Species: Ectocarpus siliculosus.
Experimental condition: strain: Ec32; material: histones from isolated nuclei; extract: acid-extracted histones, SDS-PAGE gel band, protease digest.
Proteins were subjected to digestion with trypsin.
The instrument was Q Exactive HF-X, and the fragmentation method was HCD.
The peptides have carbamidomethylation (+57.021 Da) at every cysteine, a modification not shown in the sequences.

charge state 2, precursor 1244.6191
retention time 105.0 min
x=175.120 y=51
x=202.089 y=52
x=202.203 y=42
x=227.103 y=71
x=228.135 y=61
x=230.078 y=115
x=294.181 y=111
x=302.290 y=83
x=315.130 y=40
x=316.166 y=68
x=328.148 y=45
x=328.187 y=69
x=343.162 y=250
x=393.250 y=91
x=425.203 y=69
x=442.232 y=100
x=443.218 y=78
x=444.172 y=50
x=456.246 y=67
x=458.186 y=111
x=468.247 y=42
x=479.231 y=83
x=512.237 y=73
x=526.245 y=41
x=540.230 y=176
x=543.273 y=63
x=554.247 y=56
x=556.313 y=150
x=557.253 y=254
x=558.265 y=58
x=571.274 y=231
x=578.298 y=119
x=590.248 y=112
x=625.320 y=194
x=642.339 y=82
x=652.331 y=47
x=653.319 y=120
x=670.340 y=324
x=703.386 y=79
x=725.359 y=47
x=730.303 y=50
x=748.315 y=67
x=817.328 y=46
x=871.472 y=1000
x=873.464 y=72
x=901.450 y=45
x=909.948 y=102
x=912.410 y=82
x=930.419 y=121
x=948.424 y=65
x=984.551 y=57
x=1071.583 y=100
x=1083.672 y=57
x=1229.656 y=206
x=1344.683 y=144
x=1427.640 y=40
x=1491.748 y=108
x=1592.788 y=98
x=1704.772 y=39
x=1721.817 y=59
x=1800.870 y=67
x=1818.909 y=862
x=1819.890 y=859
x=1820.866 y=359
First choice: VDIDNLPETFDGTSIPAFYVFK
Estimated probability: 99%
Intensity explained: 64%; Bonds covered: 16 of 21; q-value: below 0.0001; Protein match: Thioredoxin domain-containing protein (Esi_0086_0078, D7G810); Taxon: Ectocarpus siliculosus; Precursor neutral mass: 2487.224 Da
Peak identities:
227.103 internal PE
228.135 internal NL
230.078 internal DN
294.181 y2
316.166 internal PAF
328.148 internal PET
328.187 b3
343.162 internal IDN
393.250 y3
425.203 b4-H2O
443.218 b4
456.246 internal IDNL
458.186 internal DIDN
479.231 internal PAFY
540.230 b5-NH3
556.313 y4
557.253 b5
578.298 internal PAFYV
590.248 internal PETFD
652.331 b6-H2O
653.319 b6-NH3
670.340 b6
703.386 y5
871.472 y7
901.450 y16-NH3++
909.948 y16++
984.551 y8
1071.583 y9
1229.656 y11
1344.683 y12
1491.748 y13
1592.788 y14
1721.817 y15
1800.870 y16-H2O
1818.909 y16